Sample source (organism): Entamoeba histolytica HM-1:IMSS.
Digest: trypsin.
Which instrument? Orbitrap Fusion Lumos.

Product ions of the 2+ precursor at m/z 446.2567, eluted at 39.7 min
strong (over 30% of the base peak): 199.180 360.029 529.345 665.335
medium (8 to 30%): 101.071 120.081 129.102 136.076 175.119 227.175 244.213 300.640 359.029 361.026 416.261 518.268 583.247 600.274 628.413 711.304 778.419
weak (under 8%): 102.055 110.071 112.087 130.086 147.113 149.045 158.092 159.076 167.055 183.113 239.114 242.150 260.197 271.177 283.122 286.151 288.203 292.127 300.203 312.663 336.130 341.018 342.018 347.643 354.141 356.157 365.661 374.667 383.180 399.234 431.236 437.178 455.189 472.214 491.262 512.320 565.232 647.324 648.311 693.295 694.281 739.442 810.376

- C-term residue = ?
  Arginine [R].

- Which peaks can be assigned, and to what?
  101.071 = Imm-Q | 112.087 = Imm-R-NH3 | 120.081 = Imm-F | 158.092 = y1-NH3 | 175.119 = y1 | 199.180 = a2 | 227.175 = b2 | 286.151 = y2-NH3 | 431.236 = y3 | 518.268 = y4 | 647.324 = y5-H2O | 648.311 = y5-NH3 | 665.335 = y5 | 778.419 = y6

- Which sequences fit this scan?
  1) IIFSQQR [99%]
Likely interfering peptide: SEHTQQVLQLR (3+), giving 288.203 = y2 | 354.141 = b3 | 416.261 = y3 | 455.189 = b4 | 529.345 = y4 | 583.247 = b5 | 628.413 = y5 | 711.304 = b6 | 810.376 = b7